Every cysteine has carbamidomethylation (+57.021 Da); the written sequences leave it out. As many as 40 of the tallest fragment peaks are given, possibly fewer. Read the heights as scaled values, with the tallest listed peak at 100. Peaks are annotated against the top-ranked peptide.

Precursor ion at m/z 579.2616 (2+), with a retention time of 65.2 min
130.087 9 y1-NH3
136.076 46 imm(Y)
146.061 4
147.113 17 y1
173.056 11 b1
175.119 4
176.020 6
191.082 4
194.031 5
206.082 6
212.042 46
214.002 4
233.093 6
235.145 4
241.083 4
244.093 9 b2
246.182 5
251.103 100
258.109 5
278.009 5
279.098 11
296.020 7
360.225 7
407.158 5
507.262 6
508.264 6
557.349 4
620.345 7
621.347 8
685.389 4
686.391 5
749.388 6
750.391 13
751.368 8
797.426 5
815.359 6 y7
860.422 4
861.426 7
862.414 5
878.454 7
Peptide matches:
  [Carbamyl]-EAVAM[Oxidation]ESYAK [long shot, 35%]

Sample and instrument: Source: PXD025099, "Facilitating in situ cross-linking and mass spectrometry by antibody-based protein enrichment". The sample was obtained from Homo sapiens. Sample details: treatment: no cross-linker; extract: anti-CCT antibody immunoprecipitation. enzyme=trypsin. Data were collected with HCD fragmentation on Q Exactive HF.